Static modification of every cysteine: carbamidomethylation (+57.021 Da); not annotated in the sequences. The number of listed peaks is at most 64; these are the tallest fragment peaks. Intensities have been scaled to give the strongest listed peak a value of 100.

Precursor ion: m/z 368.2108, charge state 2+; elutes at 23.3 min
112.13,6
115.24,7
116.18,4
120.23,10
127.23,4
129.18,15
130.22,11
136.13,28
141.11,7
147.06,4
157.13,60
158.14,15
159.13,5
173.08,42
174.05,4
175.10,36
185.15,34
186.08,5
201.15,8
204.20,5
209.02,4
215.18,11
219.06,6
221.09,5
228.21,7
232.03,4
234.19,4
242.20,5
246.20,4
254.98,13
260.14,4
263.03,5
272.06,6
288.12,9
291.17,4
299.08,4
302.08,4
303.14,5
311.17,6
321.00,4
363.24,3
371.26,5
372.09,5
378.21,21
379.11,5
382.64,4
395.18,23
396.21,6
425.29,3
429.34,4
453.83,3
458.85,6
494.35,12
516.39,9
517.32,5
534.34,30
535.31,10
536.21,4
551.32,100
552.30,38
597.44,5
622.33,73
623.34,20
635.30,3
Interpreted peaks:
  175.10 y1+ +R
  395.18 y3+ +YG
  494.35 y4+ +V
  551.32 y5+ +G
  622.33 y6+ +A
  185.15 b2+ +IA
  242.20 b3+ +G
  215.18 y2-NH3+
  378.21 y3-NH3+
  157.13 a2+ or y1-H2O+
  136.13 Y immonium
  379.11 y3-NH3+ isotope
  396.21 y3+ isotope
  552.30 y5+ isotope
  623.34 y6+ isotope
Peptide call: IAGVYGR [0.99]
Modified residues: none
Molecular formula: C33H54N10O9
Precursor mass error: -0.6 ppm
Bond coverage: 5 of 6
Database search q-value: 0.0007
Measured neutral mass: 734.407 Da

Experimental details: Taxon: Methylorubrum extorquens PA1. Experimental condition: strain: PA1; material: bacterial cells; setting: in planta (Arabidopsis thaliana phyllosphere). The peptides come from proteins digested with trypsin. MS2 spectra: HCD, acquired on Orbitrap Fusion. Fragment m/z values are accurate only to about 0.5.